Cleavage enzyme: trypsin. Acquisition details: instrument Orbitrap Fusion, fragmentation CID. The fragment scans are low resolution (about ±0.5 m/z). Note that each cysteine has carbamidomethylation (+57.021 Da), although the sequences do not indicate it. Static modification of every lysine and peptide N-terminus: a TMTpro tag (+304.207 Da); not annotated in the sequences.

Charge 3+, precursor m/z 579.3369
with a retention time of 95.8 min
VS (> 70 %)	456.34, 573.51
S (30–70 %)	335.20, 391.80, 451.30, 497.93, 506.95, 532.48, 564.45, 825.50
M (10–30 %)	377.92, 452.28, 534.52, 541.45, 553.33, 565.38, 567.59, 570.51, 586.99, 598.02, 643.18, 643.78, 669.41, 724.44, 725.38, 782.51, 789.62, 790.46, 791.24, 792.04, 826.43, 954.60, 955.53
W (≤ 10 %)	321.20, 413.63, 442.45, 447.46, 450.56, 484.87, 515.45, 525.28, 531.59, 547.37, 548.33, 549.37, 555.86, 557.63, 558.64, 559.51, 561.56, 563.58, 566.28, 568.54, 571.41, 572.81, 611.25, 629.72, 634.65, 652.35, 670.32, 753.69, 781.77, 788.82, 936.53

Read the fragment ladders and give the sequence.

Precursor m/z 579.3369 at 3+ works out to 1734.989 Da neutral mass.

y-ion ladder, read starting at the C-terminus, from H2O plus a proton (19.018):
y1 451.30: +432.28 = K(+304.21)
y2 564.45: +113.15 = L/I
y3 724.44: +159.99 = C(+57.02)
y4 825.50: +101.06 = T
y5 954.60: +129.10 = E
Difference between MH+ and the last y ion: 781.40 = a gap of unknown composition

b ions in order from the N-terminus, measured from a proton (1.007):
b2 532.48: +531.47 = tentatively A + R, or L/I + N, or Q + V, after taking off the terminal +304.21, order unknown
b3 669.41: +136.93 = H
b4 782.51: +113.10 = L/I

Sequence with mass gaps: [gap 531.47]HLETCLK. L stands for leucine or isoleucine, which have the same mass.

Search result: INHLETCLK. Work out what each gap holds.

The gap of 531.47 is [+304.2071]-IN, calculated 531.334.
Its calculated mass is 1734.995 Da, and the precursor gives 1734.989.

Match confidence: 99%
Fragment annotation: 335.20 b3^2, 391.80 b4^2, 447.46 b5-H2O^2, 451.30 y1, 452.28 y1+i, 456.34 b5^2, 497.93 b6-H2O^2, 506.95 b6^2, 532.48 b2, 534.52 y6^2, 547.37 y2-NH3, 564.45 y2, 565.38 y2+i, 573.51 parent-H2O^3, 586.99 b7^2, 652.35 b3-NH3, 669.41 b3, 670.32 b3+i, 724.44 y3, 725.38 y3+i, 782.51 b4, 825.50 y4, 826.43 y4+i, 936.53 y5-H2O, 954.60 y5, 955.53 y5+i